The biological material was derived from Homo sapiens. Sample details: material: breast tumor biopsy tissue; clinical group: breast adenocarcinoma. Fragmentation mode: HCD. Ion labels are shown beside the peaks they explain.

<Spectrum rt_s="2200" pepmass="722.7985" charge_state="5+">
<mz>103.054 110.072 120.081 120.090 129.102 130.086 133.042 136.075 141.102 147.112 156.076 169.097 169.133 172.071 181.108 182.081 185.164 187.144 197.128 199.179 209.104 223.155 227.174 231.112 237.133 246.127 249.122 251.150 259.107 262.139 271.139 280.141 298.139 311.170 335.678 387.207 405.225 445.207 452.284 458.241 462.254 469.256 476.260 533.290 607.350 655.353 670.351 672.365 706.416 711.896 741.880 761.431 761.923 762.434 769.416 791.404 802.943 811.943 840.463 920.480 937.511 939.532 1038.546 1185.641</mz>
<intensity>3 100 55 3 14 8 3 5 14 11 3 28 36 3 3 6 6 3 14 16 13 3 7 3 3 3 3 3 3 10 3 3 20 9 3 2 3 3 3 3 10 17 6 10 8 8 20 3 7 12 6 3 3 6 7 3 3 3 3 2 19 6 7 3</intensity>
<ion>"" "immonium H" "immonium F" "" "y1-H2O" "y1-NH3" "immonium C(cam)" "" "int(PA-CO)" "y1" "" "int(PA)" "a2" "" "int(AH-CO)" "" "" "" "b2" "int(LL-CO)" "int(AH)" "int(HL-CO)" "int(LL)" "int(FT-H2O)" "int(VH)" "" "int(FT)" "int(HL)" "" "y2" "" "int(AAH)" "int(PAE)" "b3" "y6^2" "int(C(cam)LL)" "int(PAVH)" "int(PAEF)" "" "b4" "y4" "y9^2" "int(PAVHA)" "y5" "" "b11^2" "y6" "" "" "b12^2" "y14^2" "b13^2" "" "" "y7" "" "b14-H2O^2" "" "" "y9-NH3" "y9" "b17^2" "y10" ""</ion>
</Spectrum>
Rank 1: PVNFKLLSHC(cam)LLVTLAAHLPAEFTPAVHASLDK
Confidence in the match: firm, 99%
Mass error: +0.5 ppm
Matched intensity: 87%
Bond coverage: 16 of 32
From protein: Hemoglobin subunit alpha (HBA1, P69905)